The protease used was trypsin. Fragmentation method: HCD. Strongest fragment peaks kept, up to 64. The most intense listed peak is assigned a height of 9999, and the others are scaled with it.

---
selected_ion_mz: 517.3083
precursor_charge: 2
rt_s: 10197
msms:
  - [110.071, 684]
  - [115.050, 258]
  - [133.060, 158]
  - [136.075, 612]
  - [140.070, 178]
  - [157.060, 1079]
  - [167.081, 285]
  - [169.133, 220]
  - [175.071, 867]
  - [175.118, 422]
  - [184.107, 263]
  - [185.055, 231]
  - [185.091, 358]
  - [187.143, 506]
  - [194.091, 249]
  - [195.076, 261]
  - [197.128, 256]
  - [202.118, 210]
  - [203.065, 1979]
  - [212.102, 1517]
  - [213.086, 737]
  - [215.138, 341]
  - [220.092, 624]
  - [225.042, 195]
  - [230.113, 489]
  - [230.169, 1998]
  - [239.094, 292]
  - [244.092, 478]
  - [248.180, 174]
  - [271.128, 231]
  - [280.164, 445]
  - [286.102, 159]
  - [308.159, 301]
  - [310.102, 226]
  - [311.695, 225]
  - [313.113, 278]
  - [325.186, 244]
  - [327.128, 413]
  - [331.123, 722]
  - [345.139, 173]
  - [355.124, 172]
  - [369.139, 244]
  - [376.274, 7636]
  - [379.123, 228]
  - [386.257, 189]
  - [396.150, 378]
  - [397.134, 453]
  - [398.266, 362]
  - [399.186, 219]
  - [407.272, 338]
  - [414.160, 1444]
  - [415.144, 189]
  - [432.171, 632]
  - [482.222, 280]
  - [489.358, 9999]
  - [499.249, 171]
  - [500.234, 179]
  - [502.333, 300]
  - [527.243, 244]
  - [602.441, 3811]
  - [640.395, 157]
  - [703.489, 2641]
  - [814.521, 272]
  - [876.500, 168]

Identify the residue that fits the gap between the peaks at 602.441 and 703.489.
The gap equals 101.048 and corresponds to threonine (T), which has a residue mass of 101.048.

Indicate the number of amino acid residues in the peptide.
Number of residues: 7.

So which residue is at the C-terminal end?
That is lysine (K).

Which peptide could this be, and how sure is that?
SDQTLLK[TMT6plex], probability 98%

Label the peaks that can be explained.
175.071 -> a2 | 185.055 -> b2-H2O | 187.143 -> internal TL-CO | 197.128 -> internal TL-H2O | 202.118 -> internal QT-CO | 203.065 -> b2 | 212.102 -> internal QT-H2O | 215.138 -> internal TL | 230.113 -> internal QT | 230.169 -> intact tag | 244.092 -> internal DQ | 313.113 -> b3-H2O | 327.128 -> internal DQT-H2O | 331.123 -> b3 | 345.139 -> internal DQT | 376.274 -> y1 | 407.272 -> y5-H2O++ | 414.160 -> b4-H2O | 415.144 -> b4-NH3 | 432.171 -> b4 | 489.358 -> y2 | 527.243 -> b5-H2O | 602.441 -> y3 | 703.489 -> y4 | 814.521 -> y5-NH3

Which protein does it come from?
Uncharacterized protein (CHLRE_09g392867v5, A0A2K3DCH9), residues 804 to 810; it is shared, with other genes numbering 1.

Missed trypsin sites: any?
No.

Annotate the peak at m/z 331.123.
Identity of m/z 331.123: b3 - the first 3 residues (SDQ), charge 1+.

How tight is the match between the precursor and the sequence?
We calculate m/z 517.3082, so the error is +0.2 ppm.